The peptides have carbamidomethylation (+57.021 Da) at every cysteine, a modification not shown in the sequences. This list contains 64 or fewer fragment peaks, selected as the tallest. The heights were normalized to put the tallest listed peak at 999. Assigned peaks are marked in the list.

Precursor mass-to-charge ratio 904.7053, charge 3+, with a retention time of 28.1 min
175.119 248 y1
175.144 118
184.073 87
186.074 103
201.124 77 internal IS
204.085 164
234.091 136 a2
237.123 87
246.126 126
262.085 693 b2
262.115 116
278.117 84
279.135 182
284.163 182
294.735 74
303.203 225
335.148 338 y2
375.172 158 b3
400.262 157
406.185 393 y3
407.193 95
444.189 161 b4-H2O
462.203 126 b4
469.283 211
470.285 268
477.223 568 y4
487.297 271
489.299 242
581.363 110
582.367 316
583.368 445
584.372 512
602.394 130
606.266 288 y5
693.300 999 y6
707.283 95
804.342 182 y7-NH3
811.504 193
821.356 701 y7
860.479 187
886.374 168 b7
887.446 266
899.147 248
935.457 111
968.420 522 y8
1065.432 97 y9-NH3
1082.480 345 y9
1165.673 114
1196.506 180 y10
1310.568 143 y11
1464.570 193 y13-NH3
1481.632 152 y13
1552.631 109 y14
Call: TCISFNYGGCAGNNNNFQSEAACR
Confidence in the match: 0.99
Precursor error: +1.1 ppm; Share of listed intensity explained: 56%; Cleavages seen: 17 of 23; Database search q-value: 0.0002; Residues the ladder does not order: T1-C2, F5-Y7, G8-C10, G12-N13

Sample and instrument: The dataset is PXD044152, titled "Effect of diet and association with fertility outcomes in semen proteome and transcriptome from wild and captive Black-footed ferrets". Organism(s): Mustela nigripes. Experimental condition: material: semen (pooled by diet group); method: C18 nanoLC 60 min, Orbitrap Exploris 480, data-dependent acquisition. Peptides were produced with trypsin as the protease.